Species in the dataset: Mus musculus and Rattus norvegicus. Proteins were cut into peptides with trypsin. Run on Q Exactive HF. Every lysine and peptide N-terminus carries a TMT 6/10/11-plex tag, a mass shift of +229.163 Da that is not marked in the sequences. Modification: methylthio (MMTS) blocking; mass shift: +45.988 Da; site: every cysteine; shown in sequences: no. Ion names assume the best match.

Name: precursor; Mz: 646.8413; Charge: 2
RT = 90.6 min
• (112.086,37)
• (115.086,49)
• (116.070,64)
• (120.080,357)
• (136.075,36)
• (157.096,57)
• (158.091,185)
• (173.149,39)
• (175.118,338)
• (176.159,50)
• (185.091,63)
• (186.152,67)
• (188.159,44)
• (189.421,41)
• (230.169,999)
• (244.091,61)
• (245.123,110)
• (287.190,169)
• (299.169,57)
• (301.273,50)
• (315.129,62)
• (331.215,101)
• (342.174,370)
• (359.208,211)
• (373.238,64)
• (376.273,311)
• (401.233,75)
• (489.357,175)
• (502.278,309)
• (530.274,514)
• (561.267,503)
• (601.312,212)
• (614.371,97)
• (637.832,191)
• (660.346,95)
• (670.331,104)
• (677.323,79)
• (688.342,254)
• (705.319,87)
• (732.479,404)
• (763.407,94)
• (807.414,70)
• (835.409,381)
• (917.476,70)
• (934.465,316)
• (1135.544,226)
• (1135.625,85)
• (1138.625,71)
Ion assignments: 112.09 imm R-NH3 | 120.08 imm F | 157.10 int. PS-CO | 158.09 y1-NH3 | 175.12 y1 | 185.09 int. PS | 230.17 cleaved tag | 244.09 int. NE | 245.12 y2-NH3 | 287.19 b1 | 315.13 int. NEA | 342.17 y3-NH3 | 373.24 a2 | 401.23 b2 | 502.28 a3 | 530.27 b3 | 601.31 b4 | 637.83 parent-H2O(2+) | 660.35 a5 | 670.33 b5-H2O | 688.34 b5 | 763.41 y7 | 807.41 a6 | 835.41 b6
Interpretation: GNEASFVPSR, probability 0.99
Mods: only the fixed ones; Error: -3.3 ppm; Matched intensity: 62%; Bonds covered: 7 of 9; Residues the ladder does not order: V7-S9